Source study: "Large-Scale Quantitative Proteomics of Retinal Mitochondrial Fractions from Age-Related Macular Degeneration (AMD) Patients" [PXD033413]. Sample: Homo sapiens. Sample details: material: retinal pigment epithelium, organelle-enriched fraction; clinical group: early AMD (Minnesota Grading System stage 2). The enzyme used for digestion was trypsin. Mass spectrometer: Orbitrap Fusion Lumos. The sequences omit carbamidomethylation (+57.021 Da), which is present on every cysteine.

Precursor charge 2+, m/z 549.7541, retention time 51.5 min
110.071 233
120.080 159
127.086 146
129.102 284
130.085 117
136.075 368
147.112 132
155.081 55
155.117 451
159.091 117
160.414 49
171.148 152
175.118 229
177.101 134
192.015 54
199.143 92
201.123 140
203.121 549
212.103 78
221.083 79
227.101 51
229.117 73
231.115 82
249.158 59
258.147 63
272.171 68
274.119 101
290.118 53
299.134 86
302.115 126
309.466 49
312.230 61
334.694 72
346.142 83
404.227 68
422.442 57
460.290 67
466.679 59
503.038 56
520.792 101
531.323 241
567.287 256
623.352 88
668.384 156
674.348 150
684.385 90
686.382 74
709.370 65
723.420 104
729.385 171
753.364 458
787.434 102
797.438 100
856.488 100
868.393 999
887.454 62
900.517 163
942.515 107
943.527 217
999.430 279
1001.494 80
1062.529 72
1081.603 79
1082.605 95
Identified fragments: {"136.075": "immonium Y", "159.091": "immonium W", "175.118": "y1", "203.121": "a2", "231.115": "b2", "346.142": "b3", "404.227": "y3", "567.287": "y4", "753.364": "y5", "868.393": "y6", "999.430": "y7"}
Proposed sequence: VMDWYQTR (0.99)
Monoisotopic mass: 1097.4964 Da | Mass error: -2.5 ppm | Explained intensity: 37% | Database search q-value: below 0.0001 | Protein's organism: Homo sapiens | Neutral mass: 1097.494 Da | Order not shown by the fragments: Q6-T7